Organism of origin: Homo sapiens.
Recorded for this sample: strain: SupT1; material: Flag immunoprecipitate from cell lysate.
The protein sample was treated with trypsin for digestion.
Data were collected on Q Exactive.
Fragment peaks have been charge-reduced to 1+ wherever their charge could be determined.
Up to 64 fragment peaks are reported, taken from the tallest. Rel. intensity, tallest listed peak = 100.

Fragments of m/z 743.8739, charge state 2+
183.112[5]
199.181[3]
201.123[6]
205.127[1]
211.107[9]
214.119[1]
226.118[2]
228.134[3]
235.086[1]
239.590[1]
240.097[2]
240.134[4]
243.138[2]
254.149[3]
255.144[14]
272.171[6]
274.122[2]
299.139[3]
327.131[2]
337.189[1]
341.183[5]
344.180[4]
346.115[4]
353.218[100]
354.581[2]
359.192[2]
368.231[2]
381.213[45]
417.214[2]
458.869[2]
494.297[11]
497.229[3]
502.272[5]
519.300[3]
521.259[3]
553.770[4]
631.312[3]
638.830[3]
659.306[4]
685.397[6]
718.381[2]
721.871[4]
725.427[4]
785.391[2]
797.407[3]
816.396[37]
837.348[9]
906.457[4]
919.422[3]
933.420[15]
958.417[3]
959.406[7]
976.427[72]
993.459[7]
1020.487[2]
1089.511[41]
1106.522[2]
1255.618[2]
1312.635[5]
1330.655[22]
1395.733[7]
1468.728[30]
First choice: [Gln->pyro-Glu]-QVGIIC[Carbamidomethyl]GQESTRR
How sure: 99%
Runners-up: nothing close
PTMs: cyclisation to pyroglutamate on the N-terminus and carbamidomethylation on C6
Molecular formula: C60H103N21O21S
Precursor mass error: -1.7 ppm
Organism: Homo sapiens
Order not shown by the fragments: Q1-V2, G3-I4, G7-E9, S10-R12
Peak labels:
183.11 → a2
211.11 → b2
240.13 → a3
274.12 → internal IC[Carbamidomethyl]
346.12 → internal C[Carbamidomethyl]GQ
353.22 → a4
381.21 → b4
417.21 → y7++
494.30 → b5
497.23 → y8++
502.27 → y4-NH3
519.30 → y4
553.77 → y9++
631.31 → y5-NH3
638.83 → y11++
816.40 → y7-NH3
976.43 → y8-NH3
993.46 → y8
1089.51 → y9-NH3
1312.64 → b12